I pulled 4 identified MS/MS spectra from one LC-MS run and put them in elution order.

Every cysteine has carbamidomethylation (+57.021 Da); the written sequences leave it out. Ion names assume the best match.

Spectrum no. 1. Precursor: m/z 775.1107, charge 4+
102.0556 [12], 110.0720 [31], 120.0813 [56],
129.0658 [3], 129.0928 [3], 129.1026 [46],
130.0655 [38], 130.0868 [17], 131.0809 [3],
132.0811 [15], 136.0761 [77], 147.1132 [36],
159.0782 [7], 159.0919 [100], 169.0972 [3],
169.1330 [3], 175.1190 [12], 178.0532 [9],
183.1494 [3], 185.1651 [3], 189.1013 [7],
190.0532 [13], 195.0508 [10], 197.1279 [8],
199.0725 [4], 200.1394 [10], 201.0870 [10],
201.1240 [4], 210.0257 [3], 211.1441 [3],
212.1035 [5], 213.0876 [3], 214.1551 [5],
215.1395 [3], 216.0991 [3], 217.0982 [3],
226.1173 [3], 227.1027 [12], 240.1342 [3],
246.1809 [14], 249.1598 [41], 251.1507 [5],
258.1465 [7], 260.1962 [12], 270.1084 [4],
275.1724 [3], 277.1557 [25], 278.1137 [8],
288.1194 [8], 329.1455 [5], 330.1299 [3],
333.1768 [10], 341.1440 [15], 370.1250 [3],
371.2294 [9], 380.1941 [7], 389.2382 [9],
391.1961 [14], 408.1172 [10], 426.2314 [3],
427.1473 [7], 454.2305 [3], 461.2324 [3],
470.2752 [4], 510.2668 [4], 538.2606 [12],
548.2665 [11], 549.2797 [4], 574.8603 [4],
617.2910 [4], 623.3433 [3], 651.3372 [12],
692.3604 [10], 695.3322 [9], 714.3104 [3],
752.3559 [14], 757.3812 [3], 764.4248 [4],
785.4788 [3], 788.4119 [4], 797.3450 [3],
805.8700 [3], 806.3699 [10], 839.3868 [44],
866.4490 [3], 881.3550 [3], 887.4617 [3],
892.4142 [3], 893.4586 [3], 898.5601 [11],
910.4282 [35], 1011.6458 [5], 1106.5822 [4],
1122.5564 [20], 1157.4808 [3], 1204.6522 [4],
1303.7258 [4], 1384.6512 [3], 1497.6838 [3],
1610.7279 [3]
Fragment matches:
y(1)+	147.1132
y(3)+	333.1768
y(4)+	461.2324
y(5)+	548.2665
y(6)+	695.3322
y(7)+	752.3559
y(8)+	839.3868
y(9)+	910.4282
b(2)+	277.1557
b(3)+	391.1961
b(5)+	617.2910
y(1)-H2O+	129.1026
y(1)-NH3+	130.0868
y(2)-H2O+	258.1465
y(2)-NH3++	130.0655
y(9)-H2O+	892.4142
b(6)-NH3+	714.3104
a(2)+	249.1598
GA internal	129.0658
LS internal	201.1240
NP internal	212.1035
SQ internal	216.0991
PE internal	227.1027
YN internal	278.1137
NPE internal	341.1440
PENI internal	454.2305
imm(E)	102.0556
imm(H)	110.0720
imm(F)	120.0813
imm(Y)	136.0761
imm(W)	159.0919
Matches:
#1 LYNPENIYLSEHGGGAGNNWASGFSQGEK selected as M+1: 90%

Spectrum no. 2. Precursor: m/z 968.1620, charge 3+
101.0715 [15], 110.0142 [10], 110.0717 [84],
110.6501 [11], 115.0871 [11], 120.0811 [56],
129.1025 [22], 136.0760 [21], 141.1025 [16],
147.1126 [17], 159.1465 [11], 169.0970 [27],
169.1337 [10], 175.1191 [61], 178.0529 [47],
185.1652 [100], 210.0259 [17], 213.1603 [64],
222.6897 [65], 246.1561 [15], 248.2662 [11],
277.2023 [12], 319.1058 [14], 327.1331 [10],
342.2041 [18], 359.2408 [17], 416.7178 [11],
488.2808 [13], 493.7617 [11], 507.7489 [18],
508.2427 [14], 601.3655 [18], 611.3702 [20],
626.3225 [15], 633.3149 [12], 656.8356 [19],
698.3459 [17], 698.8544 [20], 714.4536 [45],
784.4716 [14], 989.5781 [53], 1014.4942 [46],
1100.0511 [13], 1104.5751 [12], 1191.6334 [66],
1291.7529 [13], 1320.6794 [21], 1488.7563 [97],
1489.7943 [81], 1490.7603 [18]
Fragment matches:
y(1)+	175.1191
y(2)+	246.1561
y(3)+	359.2408
y(4)+	488.2808
y(5)+	601.3655
y(6)+	714.4536
y(8)+	989.5781
y(10)+	1191.6334
y(11)+	1320.6794
y(13)+	1488.7563
b(2)+	213.1603
b(3)+	342.2041
b(5)+	626.3225
b(8)+	1014.4942
b(8)++	507.7489
b(11)++	656.8356
b(12)-H2O++	698.3459
b(12)-NH3++	698.8544
a(2)+	185.1652
PA-CO internal	141.1025
PA internal	169.0970
imm(Q)	101.0715
imm(H)	110.0717
imm(F)	120.0811
Matches:
#1 IVEFHHNHIGQTPAESDFQLLEIAR selected as M+1: 90%

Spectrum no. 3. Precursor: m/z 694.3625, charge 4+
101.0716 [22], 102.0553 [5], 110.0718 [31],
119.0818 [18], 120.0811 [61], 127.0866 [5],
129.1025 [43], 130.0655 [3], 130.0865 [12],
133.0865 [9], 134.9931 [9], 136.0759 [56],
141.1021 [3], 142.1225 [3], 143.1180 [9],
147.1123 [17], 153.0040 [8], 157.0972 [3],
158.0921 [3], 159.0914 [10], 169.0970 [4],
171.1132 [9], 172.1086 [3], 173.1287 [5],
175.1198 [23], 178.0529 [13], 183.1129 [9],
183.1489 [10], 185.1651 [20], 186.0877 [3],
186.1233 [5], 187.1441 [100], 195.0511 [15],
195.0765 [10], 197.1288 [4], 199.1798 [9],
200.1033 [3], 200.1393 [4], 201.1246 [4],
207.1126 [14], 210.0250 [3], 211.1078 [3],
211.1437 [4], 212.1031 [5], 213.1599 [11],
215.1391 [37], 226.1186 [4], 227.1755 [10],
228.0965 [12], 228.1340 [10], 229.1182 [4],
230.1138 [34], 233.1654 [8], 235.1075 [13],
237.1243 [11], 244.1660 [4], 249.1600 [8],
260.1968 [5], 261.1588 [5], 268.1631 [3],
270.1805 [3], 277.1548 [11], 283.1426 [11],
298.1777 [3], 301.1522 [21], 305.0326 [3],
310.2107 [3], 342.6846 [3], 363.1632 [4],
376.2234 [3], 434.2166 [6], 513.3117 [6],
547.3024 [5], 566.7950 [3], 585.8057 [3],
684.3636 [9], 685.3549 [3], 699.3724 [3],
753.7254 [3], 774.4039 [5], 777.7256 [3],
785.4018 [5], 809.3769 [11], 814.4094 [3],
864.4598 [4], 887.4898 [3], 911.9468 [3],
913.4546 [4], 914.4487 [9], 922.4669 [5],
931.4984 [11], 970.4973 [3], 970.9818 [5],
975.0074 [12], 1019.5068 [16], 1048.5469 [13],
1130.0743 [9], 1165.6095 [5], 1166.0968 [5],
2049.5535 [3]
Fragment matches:
y(1)+	175.1198
y(3)+	434.2166
y(4)+	547.3024
y(5)+	684.3636
y(5)++	342.6846
y(6)+	785.4018
y(8)+	1019.5068
y(9)++	566.7950
y(15)++	931.4984
y(16)++	975.0074
y(17)++	1048.5469
y(17)+++	699.3724
y(18)++	1130.0743
y(18)+++	753.7254
y(19)++	1165.6095
b(2)+	215.1391
y(1)-NH3+	158.0921
y(7)-H2O+	914.4487
b(2)-H2O+	197.1288
b(3)-H2O+	298.1777
a(2)+	187.1441
QA-CO internal	172.1086
LS-CO internal	173.1287
LS-H2O internal	183.1129
PL-CO internal	183.1489
LV-CO internal	185.1651
QA internal	200.1033
LS internal	201.1246
AY-CO internal	207.1126
PL internal	211.1437
TQ-H2O internal	212.1031
LV internal	213.1599
TQ internal	230.1138
AY internal	235.1075
TQA-H2O internal	283.1426
TQA internal	301.1522
imm(Q)	101.0716
imm(E)	102.0553
imm(H)	110.0718
imm(F)	120.0811
imm(Y)	136.0759
Matches:
#1 TLTQAYFSPERPLHLSFTHLVCR selected as M+1: 90%

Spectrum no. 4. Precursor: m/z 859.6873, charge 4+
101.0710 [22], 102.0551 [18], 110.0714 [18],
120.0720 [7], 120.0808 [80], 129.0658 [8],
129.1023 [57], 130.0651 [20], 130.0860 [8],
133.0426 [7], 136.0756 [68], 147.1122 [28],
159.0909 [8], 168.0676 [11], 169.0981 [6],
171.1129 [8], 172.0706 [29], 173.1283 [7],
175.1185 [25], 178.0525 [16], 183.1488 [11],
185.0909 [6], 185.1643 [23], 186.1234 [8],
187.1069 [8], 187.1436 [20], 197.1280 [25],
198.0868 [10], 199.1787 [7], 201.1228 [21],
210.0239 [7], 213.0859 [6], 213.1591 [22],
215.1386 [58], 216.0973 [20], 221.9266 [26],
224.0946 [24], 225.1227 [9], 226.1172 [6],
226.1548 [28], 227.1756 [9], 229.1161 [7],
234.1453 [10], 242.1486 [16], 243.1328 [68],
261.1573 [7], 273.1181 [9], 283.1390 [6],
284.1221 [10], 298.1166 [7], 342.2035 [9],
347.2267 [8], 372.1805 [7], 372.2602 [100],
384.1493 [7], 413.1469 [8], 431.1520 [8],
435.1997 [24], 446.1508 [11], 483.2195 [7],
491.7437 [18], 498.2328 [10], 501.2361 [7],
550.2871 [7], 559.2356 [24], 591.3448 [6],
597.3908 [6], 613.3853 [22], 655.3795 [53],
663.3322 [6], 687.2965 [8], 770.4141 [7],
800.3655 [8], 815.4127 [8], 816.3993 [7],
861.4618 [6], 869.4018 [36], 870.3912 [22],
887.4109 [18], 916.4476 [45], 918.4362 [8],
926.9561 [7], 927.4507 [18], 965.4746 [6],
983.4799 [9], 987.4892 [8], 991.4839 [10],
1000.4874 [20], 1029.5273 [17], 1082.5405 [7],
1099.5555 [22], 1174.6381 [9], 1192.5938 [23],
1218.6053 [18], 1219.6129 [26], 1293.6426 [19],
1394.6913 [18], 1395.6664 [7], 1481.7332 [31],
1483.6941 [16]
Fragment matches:
y(1)+	147.1122
y(3)+	372.2602
y(6)+	655.3795
y(7)+	815.4127
y(8)+	916.4476
y(9)+	1029.5273
y(10)+	1192.5938
y(11)+	1293.6426
y(12)+	1394.6913
y(13)+	1481.7332
y(17)++	926.9561
y(18)++	991.4839
y(22)++	1218.6053
b(2)+	215.1386
b(5)+	559.2356
b(7)+	800.3655
b(8)+	887.4109
b(9)+	1000.4874
b(10)+	1099.5555
y(1)-H2O+	129.1023
y(1)-NH3+	130.0860
y(17)-NH3++	918.4362
b(2)-H2O+	197.1280
b(8)-H2O+	869.4018
b(8)-NH3+	870.3912
b(9)-NH3+	983.4799
b(10)-NH3+	1082.5405
a(2)+	187.1436
PA internal	169.0981
SL-CO internal	173.1283
DP-CO internal	185.0909
LV-CO internal	185.1643
VS internal	187.1069
QS-H2O internal	198.0868
SL internal	201.1228
DP internal	213.0859
LV internal	213.1591
QS internal	216.0973
LE-H2O internal	225.1227
PK internal	226.1548
DI internal	229.1161
IQ internal	242.1486
LE internal	243.1328
GTN internal	273.1181
PAD internal	284.1221
VLE internal	342.2035
TDND internal	446.1508
imm(Q)	101.0710
imm(E)	102.0551
imm(C(cam))	133.0426
imm(Y)	136.0756
Matches:
#1 ITDNDIQSLVLEIEGTNVSTTYITCPADPKK: 99%

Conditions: Origin (species): Homo sapiens. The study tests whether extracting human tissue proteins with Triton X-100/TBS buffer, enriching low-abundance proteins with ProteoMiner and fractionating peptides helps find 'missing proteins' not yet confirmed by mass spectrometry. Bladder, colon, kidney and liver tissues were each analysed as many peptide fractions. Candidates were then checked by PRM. Sample conditions: material: colon tissue; method: LC-MS/MS, Q Exactive HF. Protease: trypsin. Fragmentation technique: HCD.